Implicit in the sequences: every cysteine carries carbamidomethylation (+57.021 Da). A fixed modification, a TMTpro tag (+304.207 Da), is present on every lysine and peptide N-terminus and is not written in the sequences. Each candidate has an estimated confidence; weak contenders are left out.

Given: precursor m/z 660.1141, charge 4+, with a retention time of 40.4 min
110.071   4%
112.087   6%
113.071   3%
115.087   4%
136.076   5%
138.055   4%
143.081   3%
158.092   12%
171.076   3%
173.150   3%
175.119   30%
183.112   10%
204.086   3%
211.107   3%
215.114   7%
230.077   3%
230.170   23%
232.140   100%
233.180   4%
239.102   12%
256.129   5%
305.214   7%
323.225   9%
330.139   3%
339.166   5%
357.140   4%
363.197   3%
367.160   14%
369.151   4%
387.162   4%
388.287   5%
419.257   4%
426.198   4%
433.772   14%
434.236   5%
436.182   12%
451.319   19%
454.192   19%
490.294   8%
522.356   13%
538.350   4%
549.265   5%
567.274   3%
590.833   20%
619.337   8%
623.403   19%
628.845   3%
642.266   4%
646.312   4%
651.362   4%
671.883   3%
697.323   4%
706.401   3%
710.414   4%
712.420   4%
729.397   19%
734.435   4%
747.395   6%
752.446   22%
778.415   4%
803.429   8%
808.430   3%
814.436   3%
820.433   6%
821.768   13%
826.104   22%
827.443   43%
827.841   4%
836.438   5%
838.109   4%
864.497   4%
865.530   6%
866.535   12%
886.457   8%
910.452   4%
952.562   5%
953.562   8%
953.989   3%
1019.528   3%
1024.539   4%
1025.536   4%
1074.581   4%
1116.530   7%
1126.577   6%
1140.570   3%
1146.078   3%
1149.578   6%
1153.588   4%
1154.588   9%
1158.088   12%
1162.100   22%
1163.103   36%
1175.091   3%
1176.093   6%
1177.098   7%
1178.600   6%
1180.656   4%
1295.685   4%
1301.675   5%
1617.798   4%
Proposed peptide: NAEQYKDQADKASTR
ID confidence: very strong
Competing matches: none
Calculated monoisotopic mass: 2636.4340 Da
Share of listed intensity explained: 23%
Bond coverage: 11 of 14
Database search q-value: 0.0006
Protein match: Myosin-9 (MYH9, P35579)
Location: 1857-1871
Taxon: Homo sapiens
Order not fixed by the main ion series: Q8-D10, S13-T14
Assigned peaks: 175.119: y1+; 363.197: y3+; 434.236: y4+; 866.535: y5+; 433.772: y5++; 1180.656: y8+; 590.833: y8++; 1295.685: y9+; 864.497: y10++; 1074.581: y13++; 419.257: b1+; 490.294: b2+; 619.337: b3+; 747.395: b4+; 910.452: b5+; 671.883: b6++; 729.397: b7++; 886.457: b10++; 158.092: y1-NH3+; 820.433: b9-NH3++; 706.401: int DKAS; 112.087: immonium R-NH3; 136.076: immonium Y; 305.214: cleaved tag

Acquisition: Sample species: Homo sapiens. Cleaved with trypsin. The spectra come from Orbitrap Exploris 480, and fragmentation was by HCD.